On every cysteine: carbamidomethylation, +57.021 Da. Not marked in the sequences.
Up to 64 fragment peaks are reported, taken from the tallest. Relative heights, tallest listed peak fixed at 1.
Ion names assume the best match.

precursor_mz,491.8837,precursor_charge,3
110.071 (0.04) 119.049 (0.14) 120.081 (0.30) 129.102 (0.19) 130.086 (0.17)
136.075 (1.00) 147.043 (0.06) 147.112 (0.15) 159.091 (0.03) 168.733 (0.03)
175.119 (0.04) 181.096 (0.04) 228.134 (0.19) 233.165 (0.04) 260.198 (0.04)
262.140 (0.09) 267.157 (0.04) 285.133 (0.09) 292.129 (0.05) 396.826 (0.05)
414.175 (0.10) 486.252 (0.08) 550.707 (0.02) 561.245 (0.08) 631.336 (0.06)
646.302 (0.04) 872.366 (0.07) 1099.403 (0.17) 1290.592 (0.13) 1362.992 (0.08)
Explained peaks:
y1: 147.112
y2: 262.140
b2: 285.133
b3: 414.175
b4: 561.245
b8: 1099.403
y1-H2O: 129.102
y1-NH3: 130.086
y4-H2O: 486.252
immonium H: 110.071
immonium F: 120.081
First choice: FHEFM[Oxidation]DFELDK
ID confidence: 99%
PTMs: oxidation on M5
Molecular formula: C68H92N14O21S
Share of listed intensity explained: 41%
Bond coverage: 6 of 10
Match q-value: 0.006
Protein: PiggyBac transposable element-derived protein domain-containing protein (GSPATT00016627001, A0DFJ7)
Species: Paramecium tetraurelia
Measured neutral mass: 1472.629 Da
Order not shown by the fragments: F1-H2, M5-E8

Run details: Organism: Paramecium tetraurelia. Proteolysis: trypsin. Instrument of acquisition: timsTOF Pro 2.